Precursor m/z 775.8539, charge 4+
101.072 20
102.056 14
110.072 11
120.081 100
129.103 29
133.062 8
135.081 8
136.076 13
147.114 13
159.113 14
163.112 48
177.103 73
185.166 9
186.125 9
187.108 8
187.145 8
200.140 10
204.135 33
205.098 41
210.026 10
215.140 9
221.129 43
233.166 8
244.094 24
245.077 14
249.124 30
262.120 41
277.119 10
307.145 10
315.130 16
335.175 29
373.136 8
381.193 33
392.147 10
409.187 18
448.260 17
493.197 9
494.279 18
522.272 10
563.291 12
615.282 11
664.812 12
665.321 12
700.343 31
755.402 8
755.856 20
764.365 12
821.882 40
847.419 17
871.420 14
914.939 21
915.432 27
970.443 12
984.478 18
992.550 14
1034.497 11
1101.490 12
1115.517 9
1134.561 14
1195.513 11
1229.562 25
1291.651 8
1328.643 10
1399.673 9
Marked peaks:
101.07,imm Q
102.06,imm E
110.07,imm H
120.08,imm F
129.10,y1-H2O+
147.11,y1+
177.10,a2+
186.13,y2-H2O+
187.11,y2-NH3+
187.15,internal IT-CO
204.14,y2+
205.10,b2+
215.14,internal IT
221.13,internal TF-CO
244.09,internal DQ
245.08,internal ED
249.12,internal TF
262.12,b3+
277.12,internal FE
315.13,internal DQA
335.18,y3+
373.14,internal DEQ
381.19,a4+
392.15,internal FED
409.19,b4+
448.26,y4+
493.20,internal TFED
494.28,a5+
522.27,b5+
563.29,y5+
615.28,y10++
664.81,y11++
700.34,y6+
755.86,y13-NH3++
764.37,y13++
821.88,y14++
847.42,y7+
871.42,y15++
914.94,y16++
915.43,y16++ iso1
970.44,y17-NH3++
984.48,y8+
1034.50,y18-H2O++
1115.52,y9+
1229.56,y10+
1328.64,y11+
1399.67,y12+
Possible identities: {"GFGFITFEDEQSVDQAVNMHFHDIMGK selected as M+1": "70%", "GFGFITFEDEQ(+0.98)SVDQAVNMHFHDIMGK": "20%"}
The extra dalton could be deamidation or an isotope peak.
From protein: DAZ-associated protein 1 (DAZAP1, Q96EP5)
Taxon: Homo sapiens
Precursor neutral mass: 3099.386 Da (M+1 peak)

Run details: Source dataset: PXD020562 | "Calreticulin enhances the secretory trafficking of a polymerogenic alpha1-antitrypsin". The sample was sourced from Homo sapiens. Conditions of this sample: strain: Huh7.5; material: hepatoma cells; treatment: transfected with eYFP-ATZ; extract: GFP-Trap pull-down of eYFP-ATZ. Proteins were proteolysed with trypsin. Ions fragmented via HCD.